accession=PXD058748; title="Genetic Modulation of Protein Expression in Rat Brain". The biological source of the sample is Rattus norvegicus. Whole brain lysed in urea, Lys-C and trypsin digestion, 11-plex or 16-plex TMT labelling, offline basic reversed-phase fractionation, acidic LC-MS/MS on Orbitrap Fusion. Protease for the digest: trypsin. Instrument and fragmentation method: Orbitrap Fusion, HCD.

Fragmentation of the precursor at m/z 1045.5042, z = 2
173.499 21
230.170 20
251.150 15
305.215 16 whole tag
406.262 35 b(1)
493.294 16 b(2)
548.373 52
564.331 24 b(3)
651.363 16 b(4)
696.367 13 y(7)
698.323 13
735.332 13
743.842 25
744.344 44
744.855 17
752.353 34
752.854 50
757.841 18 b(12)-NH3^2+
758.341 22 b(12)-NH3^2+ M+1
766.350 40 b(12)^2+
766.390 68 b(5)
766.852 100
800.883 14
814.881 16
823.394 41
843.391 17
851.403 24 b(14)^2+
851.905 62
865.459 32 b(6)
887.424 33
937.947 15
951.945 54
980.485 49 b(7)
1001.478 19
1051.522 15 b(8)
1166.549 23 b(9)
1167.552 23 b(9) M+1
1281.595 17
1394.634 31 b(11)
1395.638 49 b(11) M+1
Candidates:
- [+304.2071]-TSASDVDADNNHLGAEVA (0.99)
Modifications: a TMTpro tag on the N-terminus; Formula: C79[13C]7H137N23[15N]2O35; Error: +2.6 ppm; Intensity explained: 43%; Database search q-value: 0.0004; Precursor neutral mass: 2088.994 Da; Order taken from the database: L13-G14, A15-A18